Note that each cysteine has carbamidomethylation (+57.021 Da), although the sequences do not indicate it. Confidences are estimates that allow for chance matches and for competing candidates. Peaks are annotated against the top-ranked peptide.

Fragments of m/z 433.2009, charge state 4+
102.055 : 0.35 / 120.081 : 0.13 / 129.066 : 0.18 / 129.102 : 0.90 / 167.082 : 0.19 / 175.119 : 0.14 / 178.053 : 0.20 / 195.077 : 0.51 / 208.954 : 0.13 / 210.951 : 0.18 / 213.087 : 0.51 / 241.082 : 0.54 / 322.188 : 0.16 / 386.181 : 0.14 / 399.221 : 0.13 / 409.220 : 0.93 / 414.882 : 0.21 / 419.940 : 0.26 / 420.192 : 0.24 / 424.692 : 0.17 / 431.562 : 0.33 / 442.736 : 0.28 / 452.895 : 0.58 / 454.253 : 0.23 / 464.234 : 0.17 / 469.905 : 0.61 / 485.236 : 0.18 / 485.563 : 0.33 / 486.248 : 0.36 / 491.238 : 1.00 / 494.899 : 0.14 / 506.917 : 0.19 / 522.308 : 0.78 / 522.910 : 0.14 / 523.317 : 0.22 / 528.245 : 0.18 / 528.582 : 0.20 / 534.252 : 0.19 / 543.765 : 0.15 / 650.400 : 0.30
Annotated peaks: 102.055 = a1 | 120.081 = immonium F | 175.119 = y1 | 241.082 = b2-H2O | 322.188 = y2 | 386.181 = int(DNR) | 399.221 = y6++ | 409.220 = y3 | 414.882 = y10+++ | 442.736 = y7++ | 452.895 = y11+++ | 454.253 = y8-CH4SO++ | 486.248 = y8++ | 491.238 = y12+++ | 522.308 = y4 | 534.252 = y13+++ | 543.765 = y9++ | 650.400 = y5
Best candidate: EEDNRDSSM[Oxidation]KLSFR, probability 0.99
Calculated mass: 1728.7737 Da | Mass error: +0.5 ppm | Intensity explained: 52% | Backbone bonds with an ion: 13 of 13 | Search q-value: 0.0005 | From protein: Chromogranin-A (CHGA, P10645) | Residues: 364-377 | Protein's organism: Homo sapiens | Residues the ladder does not order: none

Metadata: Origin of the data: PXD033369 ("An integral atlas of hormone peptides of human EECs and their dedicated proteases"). In terms of species, the sample is from Homo sapiens. Sample conditions: genotype: wild type. No protease was added before measurement. What were the spectra measured on? Orbitrap Exploris 480.